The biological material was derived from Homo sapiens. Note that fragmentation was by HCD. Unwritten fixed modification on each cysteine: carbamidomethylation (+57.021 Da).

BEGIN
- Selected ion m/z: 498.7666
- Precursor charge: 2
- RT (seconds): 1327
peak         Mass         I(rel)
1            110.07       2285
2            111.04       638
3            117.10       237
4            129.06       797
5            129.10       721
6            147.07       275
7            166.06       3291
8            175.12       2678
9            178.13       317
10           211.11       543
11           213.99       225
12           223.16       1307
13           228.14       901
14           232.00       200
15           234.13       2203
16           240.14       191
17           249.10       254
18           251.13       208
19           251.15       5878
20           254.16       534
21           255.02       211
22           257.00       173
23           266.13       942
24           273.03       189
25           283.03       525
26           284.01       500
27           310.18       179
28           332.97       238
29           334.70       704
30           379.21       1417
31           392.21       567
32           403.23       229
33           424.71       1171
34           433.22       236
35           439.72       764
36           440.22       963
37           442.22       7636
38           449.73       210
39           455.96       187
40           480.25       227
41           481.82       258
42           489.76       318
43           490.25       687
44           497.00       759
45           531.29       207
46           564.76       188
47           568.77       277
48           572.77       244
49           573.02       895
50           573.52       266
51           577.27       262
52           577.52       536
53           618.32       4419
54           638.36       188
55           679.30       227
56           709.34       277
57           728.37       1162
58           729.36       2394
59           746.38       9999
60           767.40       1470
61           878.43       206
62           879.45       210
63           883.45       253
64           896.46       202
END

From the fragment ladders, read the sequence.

Neutral precursor mass: 995.519 Da, from m/z 498.7666 at charge 2+.

y series, reading in from the C-terminus, initial value water plus a proton (19.018):
y1 175.12: +156.10 = R
y3 403.23: +228.11 = possibly D + L/I, or E + V, or M + P
y4 531.29: +128.06 = Q
y5 618.32: +87.03 = S
y6 746.38: +128.06 = Q
y7 883.45: +137.07 = H
Intact peptide (MH+) less the final y ion: 113.08 = L/I

In the b series, reading runs from the N-terminus and begins at a proton (1.007):
b2 251.15: +250.14 = possibly H + L/I
b3 379.21: +128.06 = Q

Result: LHQSQ[228.11 Da]R, incomplete where a mass is shown. L is written for L/I.

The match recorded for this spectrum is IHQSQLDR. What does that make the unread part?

228.11 = LD (calculated 228.111)
The whole peptide comes to 995.515 Da, against 995.519 measured.

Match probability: 0.99
Fragment assignments:
Imm-H 110.07
y_1 175.12
a_2 223.16
b_2 251.15
int(HQ) 266.13
b_3 379.21
y_3 403.23
y_7-H2O^2 433.22
y_7^2 442.22
p-H2O^2 489.76
p-NH3^2 490.25
y_4 531.29
b_5-NH3 577.27
y_5 618.32
y_6-H2O 728.37
y_6-NH3 729.36
y_6 746.38
y_7 883.45